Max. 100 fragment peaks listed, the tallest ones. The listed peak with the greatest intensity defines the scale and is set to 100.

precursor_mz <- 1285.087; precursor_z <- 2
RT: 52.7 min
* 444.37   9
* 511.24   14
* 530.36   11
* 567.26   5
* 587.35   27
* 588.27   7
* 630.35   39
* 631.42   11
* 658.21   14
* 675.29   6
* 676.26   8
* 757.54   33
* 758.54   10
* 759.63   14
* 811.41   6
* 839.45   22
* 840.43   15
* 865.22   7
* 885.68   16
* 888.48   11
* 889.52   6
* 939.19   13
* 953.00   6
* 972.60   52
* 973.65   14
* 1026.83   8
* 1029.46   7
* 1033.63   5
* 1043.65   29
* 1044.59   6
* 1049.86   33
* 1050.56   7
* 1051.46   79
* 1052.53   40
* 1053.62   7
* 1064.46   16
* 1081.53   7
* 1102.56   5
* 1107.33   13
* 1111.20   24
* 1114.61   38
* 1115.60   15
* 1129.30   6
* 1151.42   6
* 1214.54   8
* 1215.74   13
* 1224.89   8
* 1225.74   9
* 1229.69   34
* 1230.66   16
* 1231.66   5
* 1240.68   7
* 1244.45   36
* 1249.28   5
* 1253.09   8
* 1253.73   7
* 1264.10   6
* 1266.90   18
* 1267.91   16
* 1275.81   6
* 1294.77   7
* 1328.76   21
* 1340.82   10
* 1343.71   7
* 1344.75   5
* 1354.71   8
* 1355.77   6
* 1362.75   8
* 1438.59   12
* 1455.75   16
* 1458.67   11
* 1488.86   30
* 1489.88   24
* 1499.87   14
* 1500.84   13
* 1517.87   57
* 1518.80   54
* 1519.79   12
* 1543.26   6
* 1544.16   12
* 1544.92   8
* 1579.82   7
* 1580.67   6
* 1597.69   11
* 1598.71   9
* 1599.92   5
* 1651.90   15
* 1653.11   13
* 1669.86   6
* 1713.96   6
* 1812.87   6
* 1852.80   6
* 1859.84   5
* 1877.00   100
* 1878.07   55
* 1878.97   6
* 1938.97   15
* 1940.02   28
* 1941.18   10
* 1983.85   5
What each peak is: 530.36 [y5], 587.35 [y6 +G], 757.54 [y8 +GL], 885.68 [y9 +Q], 972.60 [y10 +S], 1043.65 [y11 +A], 1114.61 [y12 +A], 1229.69 [y13 +D], 1328.76 [y14 +V], 1488.86 [y15 +C[Carbamidomethyl]], 1651.90 [y16 +Y], 1877.00 [y18 +PQ], 939.19 [y18²⁺], 1081.53 [b9], 1340.82 [b11 +C[Carbamidomethyl]V], 1455.75 [b12 +D], 1597.69 [b14 +AA], 1812.87 [b16 +SQ], 444.37 [b4-NH3], 675.29 [b6-H2O], 676.26 [b6-NH3], 1064.46 [b9-NH3], 1438.59 [b12-NH3], 1579.82 [b14-H2O], 1852.80 [b17-NH3], 588.27 [y6 iso1], 758.54 [y8 iso1], 973.65 [y10 iso1], 1044.59 [y11 iso1], 1115.60 [y12 iso1], 1230.66 [y13 iso1], 1489.88 [y15 iso1], 1598.71 [b14 iso1], 1878.07 [y18 iso1]
Assignment: QANM[Oxidation]TMPQYC[Carbamidomethyl]VDAASQGLGGLQGR (prob. 0.65); QANMTM[Oxidation]PQYC[Carbamidomethyl]VDAASQGLGGLQGR (prob. 0.30)
Protein: Nucleotide sugar dehydrogenase (H641_03702, U1GK67)
Residues: 297-320
Protein's organism: Cutibacterium granulosum
Precursor neutral mass: 2568.159 Da

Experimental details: Sample: Cutibacterium granulosum DSM 20700. The digesting enzyme was trypsin. Instrument: Orbitrap Fusion Lumos, CID. Fragment tolerance: 0.5 m/z.